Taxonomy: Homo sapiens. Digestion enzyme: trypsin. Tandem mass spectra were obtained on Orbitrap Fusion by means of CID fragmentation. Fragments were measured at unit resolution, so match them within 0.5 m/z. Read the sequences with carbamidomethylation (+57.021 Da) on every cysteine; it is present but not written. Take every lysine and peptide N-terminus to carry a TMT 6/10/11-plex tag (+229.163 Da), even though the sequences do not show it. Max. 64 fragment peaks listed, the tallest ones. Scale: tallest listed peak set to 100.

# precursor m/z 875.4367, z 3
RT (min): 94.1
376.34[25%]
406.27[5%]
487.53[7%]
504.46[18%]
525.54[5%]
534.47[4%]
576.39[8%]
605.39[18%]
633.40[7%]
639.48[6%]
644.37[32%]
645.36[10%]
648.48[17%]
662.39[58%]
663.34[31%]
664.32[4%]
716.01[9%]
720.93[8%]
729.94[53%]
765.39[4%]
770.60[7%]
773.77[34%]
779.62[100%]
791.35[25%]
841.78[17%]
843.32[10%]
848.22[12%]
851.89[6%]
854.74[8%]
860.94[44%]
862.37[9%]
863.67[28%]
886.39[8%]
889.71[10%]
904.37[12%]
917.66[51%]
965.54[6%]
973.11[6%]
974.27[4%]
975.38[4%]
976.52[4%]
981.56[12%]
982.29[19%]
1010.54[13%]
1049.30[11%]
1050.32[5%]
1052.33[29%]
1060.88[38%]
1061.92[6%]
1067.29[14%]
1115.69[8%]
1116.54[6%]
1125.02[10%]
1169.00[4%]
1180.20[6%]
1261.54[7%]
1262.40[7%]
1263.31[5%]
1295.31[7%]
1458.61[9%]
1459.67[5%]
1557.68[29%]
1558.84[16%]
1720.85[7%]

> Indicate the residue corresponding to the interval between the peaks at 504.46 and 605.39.
With a residue mass of 101.05, threonine (T) matches the gap of 100.93.

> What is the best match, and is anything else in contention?
M(ox)QASPEYQDYVYLEGTQK
Estimated probability: 99%
Other candidates: -

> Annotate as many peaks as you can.
- y1, 376.34
- y2, 504.46
- y7^2, 534.47
- b3, 576.39
- y3, 605.39
- b9-H2O^2, 639.48
- y4-H2O, 644.37
- y4-H2O M+1, 645.36
- b9^2, 648.48
- y4, 662.39
- b10-H2O^2, 720.93
- b10^2, 729.94
- b11^2, 779.62
- y5, 791.35
- b12-H2O^2, 851.89
- b12^2, 860.94
- y6-H2O, 886.39
- y6, 904.37
- b13^2, 917.66
- y14^2, 981.56
- b14^2, 982.29
- b15^2, 1010.54
- b16^2 or y16^2, 1060.88
- y7, 1067.29
- y17-H2O^2, 1115.69
- b17^2 or y17^2, 1125.02
- b10, 1458.61
- b10 M+1, 1459.67
- b11, 1557.68
- b11 M+1, 1558.84
- b12, 1720.85

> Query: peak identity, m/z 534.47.
That peak, m/z 534.47, is y7^2: the last 7 residues (YLEGTQK), charge 2+.

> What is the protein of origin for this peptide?
Rho GTPase-activating protein 35 (ARHGAP35, Q9NRY4), residues 299 to 316.

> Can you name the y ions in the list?
y1, y2, y3, y4, y5, y6, y7 and y14.